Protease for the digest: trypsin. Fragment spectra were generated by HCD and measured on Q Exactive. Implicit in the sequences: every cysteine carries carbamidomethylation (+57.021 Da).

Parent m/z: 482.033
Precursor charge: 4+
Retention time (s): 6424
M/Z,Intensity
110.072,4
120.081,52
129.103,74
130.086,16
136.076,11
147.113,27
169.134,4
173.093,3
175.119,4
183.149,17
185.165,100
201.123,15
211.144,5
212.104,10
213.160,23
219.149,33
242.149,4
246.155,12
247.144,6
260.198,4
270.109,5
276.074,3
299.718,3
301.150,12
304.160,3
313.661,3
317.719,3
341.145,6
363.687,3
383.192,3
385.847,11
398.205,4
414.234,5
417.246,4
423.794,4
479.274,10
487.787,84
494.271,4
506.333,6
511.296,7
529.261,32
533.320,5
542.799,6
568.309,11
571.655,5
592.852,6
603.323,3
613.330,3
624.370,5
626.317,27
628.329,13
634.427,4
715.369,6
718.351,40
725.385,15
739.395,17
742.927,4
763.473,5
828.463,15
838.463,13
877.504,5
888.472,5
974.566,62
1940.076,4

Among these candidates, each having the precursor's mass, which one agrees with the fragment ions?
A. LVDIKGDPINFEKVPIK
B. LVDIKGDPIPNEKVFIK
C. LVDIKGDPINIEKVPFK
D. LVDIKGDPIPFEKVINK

B fits best. For the b and y ions, the match counts are 10 for A, 15 for B, 10 for C and 10 for D.

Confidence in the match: confident, 99%
Fragment annotation:
147.113  y1
260.198  y2
506.333  y4
634.427  y5
317.719  y5^2
763.473  y6
877.504  y7
974.566  y8
487.787  y8^2
592.852  y10^2
742.927  y13^2
533.320  y14^3
571.655  y15^3
213.160  b2
838.463  b8
129.103  y1-H2O
130.086  y1-NH3
479.274  y8-NH3^2
185.165  a2
183.149  internal PI-CO
211.144  internal PI
212.104  internal PN
219.149  internal VF-CO
247.144  internal VF
270.109  internal GDP
301.150  internal KGD
341.145  internal PNE
383.192  internal GDPI
398.205  internal KGDP
414.234  internal DIKG
568.309  internal PNEKV
120.081  immonium F